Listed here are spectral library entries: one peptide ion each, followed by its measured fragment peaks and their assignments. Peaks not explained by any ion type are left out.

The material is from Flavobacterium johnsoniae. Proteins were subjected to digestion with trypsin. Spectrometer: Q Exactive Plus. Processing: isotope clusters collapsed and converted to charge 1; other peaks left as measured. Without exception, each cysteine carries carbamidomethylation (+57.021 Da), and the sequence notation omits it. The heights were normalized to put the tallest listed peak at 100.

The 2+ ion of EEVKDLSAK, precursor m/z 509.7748
72.082	29	V immonium
84.082	54	K-NH3 immonium
86.097	33	L/I immonium
129.103	100	y1-H2O
130.086	28	y1-NH3
147.113	62	y1
200.139	7	y2-H2O
201.123	10	y2-NH3
218.149	22	y2
231.098	23	a2
241.082	8	b2-H2O
259.093	36	b2
305.183	8	y3
380.733	27	y7²⁺
418.267	12	y4
533.293	33	y5
661.387	28	y6
760.453	20	y7
1018.548	54	precursor
Estimated probability: 99%

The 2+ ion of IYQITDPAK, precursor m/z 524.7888
84.045	15	Q-NH3 immonium
84.082	16	K-NH3 immonium
86.097	100	L/I immonium
101.072	22	Q immonium
129.103	22	y1-H2O
136.076	53	Y immonium
147.113	17	y1
249.161	37	a2
277.154	13	b2
315.204	60	y3
531.279	15	y5
644.365	24	y6
755.400	13	y7-NH3
772.421	22	y7
885.446	18	b8-NH3
935.485	11	y8
Estimated probability: 99%